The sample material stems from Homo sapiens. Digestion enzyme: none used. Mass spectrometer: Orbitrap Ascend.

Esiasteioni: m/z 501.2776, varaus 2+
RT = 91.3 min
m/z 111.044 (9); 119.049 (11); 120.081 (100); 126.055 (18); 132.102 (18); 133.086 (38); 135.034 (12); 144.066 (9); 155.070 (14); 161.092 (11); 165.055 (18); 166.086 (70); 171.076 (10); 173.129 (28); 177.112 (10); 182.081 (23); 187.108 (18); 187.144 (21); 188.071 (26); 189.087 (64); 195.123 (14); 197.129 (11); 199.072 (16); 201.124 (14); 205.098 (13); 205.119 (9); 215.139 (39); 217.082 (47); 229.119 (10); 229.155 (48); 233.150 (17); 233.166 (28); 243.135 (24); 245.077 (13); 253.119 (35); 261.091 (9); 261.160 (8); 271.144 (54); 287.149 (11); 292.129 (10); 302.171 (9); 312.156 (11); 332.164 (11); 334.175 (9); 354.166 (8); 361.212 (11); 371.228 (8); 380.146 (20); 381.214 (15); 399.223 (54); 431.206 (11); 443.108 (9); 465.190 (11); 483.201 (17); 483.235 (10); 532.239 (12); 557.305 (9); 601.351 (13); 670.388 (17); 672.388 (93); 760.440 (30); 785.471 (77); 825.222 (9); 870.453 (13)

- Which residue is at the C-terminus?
  That is leucine or isoleucine (L/I).

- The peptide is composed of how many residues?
  It contains 9 residues.

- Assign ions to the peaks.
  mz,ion
672.388,y6
785.471,y7
189.087,a2
217.082,b2
132.102,y1
670.388,b6
199.072,b2-H2O
870.453,b8
601.351,y5
312.156,b3-H2O
332.164,y3
557.305,b5
302.171,a3

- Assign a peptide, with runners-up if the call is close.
  1. DTIARLPCL, probability 0.99

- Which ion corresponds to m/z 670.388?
  At m/z 670.388 the ion is b6, which denotes the first 6 residues (DTIARL), charge 1+.

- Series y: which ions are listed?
  y1, y3, y5, y6 and y7.